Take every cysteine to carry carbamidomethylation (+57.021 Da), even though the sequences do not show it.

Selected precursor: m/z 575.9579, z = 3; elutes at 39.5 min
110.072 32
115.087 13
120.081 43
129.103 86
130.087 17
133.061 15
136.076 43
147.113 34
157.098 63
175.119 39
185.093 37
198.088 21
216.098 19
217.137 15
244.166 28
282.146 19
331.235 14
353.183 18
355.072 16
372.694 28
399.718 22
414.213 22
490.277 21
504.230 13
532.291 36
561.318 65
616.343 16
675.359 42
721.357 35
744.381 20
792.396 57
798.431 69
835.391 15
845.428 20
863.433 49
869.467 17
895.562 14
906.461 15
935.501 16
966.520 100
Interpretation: RVFSANSTAACTELAK, 99%
Mods: only the fixed ones | Elemental formula: C72H120N22O25S | Protein match: Phosphoribosyl pyrophosphate synthase-associated protein 1 (PRPSAP1, Q14558) | Species: Homo sapiens | Precursor neutral mass: 1724.852 Da
Assigned peaks: 120.081 [imm F]; 129.103 [y(1)-18]; 130.087 [y(1)-17]; 147.113 [y(1)]; 331.235 [y(3)]; 372.694 [b(7)-18^2]; 490.277 [b(4)]; 561.318 [b(5)]; 675.359 [b(6)]; 721.357 [y(6)]; 744.381 [b(7)-18]; 792.396 [y(7)]; 845.428 [b(8)-18]; 863.433 [b(8)]

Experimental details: Organism: Homo sapiens. For these spectra the fragmentation method was HCD.